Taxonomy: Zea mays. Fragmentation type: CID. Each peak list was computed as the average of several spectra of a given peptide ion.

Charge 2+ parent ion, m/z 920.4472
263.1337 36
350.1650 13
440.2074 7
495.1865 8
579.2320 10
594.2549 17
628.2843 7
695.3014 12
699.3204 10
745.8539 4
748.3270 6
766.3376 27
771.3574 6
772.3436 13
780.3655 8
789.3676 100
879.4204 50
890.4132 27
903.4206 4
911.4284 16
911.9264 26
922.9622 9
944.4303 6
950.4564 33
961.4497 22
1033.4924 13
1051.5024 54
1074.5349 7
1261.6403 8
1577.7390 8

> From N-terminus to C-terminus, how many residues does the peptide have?
Residues: 18.

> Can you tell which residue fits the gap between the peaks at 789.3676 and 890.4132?
Observed 101.0456, residue mass 101.0477, matched to threonine (T).

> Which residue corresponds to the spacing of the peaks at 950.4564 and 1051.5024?
The difference is 101.0460, which corresponds to threonine (T), residue mass 101.0477.

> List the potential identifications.
GHNGEVTAIATPIDNSPF
Reliability: 99%
Other candidates: none

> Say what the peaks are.
y2 = 263.1337 | y3 = 350.1650 | PIDN internal = 440.2074 | b5 = 495.1865 | y5 = 579.2320 | b6 = 594.2549 | b7 = 695.3014 | b15^2 = 745.8539 | b8-H2O = 748.3270 | b8 = 766.3376 | y7-H2O = 771.3574 | y7-NH3 = 772.3436 | b16-H2O^2 = 780.3655 | y7 = 789.3676 | b9 = 879.4204 | y8 = 890.4132 | precursor-H2O^2 = 911.4284 | precursor-NH3^2 = 911.9264 | y9-NH3 = 944.4303 | b10 = 950.4564 | y9 = 961.4497 | b11-H2O = 1033.4924 | b11 = 1051.5024 | y10 = 1074.5349 | b13 = 1261.6403 | b16 = 1577.7390

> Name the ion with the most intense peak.
m/z 789.3676 is due to y7, that is, the last 7 residues (PIDNSPF), charge 1+.

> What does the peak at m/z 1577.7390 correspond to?
The ion b16 accounts for m/z 1577.7390: the first 16 residues (GHNGEVTAIATPIDNS), charge 1+.

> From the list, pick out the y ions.
y2, y3, y5, y7, y8, y9 and y10.

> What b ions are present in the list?
b5, b6, b7, b8, b9, b10, b11, b13, b15 and b16.